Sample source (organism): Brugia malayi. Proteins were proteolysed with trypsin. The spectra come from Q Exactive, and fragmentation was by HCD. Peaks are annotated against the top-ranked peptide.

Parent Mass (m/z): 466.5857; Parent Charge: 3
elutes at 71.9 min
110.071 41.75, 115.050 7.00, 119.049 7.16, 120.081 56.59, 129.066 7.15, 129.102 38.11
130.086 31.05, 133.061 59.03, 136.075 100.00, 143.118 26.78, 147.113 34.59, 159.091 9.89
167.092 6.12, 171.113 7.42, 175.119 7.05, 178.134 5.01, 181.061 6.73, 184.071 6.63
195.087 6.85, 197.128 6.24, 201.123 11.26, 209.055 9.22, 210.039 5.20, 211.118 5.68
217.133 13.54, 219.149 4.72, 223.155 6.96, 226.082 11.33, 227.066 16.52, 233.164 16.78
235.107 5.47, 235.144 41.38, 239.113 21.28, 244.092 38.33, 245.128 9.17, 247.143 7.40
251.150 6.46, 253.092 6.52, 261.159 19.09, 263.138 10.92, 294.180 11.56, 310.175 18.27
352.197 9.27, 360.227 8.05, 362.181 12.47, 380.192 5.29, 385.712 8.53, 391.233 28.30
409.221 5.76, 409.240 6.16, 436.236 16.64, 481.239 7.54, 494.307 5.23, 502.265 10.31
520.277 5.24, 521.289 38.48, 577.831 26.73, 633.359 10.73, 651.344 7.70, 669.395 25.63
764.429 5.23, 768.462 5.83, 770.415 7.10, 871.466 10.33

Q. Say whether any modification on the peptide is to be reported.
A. No modification to report.

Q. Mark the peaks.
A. 147.11 = y1 +K, 294.18 = y2 +F, 391.23 = y3 +P, 520.28 = y4 +E, 633.36 = y5 +I, 770.42 = y6 +H, 385.71 = y6^2, 871.47 = y7 +T, 436.24 = y7^2, 521.29 = y9^2 +GI, 577.83 = y10^2 +L, 244.09 = b2 +DQ, 129.10 = y1-H2O, 130.09 = y1-NH3, 502.27 = y4-H2O, 226.08 = b2-H2O, 227.07 = b2-NH3, 352.20 = ITH internal, 362.18 = HIE-H2O internal, 380.19 = HIE internal, 409.22 = GITH internal, 481.24 = THIE internal, 110.07 = imm H, 120.08 = imm F

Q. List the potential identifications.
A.
1. DQLGITHIEPFK: 99%

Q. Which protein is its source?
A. Coatomer subunit alpha (bma-copa-1, A0A0H5S3R0), residues 960 to 971; it is shared, with other genes numbering 1.